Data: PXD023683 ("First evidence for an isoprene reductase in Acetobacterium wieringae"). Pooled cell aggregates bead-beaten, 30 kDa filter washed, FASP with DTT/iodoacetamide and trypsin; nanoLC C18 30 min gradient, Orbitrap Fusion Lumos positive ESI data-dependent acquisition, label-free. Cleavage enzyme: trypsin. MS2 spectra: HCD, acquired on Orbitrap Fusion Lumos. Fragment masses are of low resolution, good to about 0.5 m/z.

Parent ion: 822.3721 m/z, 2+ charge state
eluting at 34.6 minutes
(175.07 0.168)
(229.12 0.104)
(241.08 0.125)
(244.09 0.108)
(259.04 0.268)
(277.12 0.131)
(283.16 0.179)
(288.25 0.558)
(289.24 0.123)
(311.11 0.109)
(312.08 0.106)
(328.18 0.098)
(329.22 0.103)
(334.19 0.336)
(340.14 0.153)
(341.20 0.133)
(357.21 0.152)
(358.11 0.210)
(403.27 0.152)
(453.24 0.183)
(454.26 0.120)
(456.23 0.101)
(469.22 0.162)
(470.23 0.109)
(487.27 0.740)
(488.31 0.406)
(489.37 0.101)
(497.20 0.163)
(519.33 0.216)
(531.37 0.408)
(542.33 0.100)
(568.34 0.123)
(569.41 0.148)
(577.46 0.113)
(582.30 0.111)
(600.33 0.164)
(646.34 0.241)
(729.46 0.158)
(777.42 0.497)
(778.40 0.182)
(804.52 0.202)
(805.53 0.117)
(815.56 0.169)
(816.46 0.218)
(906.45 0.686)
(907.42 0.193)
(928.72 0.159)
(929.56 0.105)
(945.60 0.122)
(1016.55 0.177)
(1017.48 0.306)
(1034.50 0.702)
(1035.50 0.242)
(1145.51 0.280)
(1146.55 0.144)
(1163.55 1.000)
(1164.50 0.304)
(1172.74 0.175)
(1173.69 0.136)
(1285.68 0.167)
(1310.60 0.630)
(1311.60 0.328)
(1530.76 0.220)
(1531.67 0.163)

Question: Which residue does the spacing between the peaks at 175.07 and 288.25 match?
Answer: A residue mass of 113.08, that of leucine or isoleucine (L/I), matches the observed gap of 113.18.

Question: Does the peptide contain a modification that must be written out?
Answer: The answer is no.

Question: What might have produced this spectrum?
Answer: IGYFEQEMDQDIR
Assignment confidence: 99%

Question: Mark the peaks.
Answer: 175.07: y1, 288.25: y2, 403.27: y3, 531.37: y4, 646.34: y5, 777.42: y6, 906.45: y7, 1034.50: y8, 1163.55: y9, 1310.60: y10, 1530.76: y12, 334.19: b3, 1017.48: y8-17, 1145.51: y9-18, 453.24: a4, 582.30: a5 or y9^2, 778.40: y6 13C, 907.42: y7 13C, 1035.50: y8 13C, 1164.50: y9 13C, 1311.60: y10 13C, 1531.67: y12 13C

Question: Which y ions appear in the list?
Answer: y1, y2, y3, y4, y5, y6, y7, y8, y9, y10 and y12.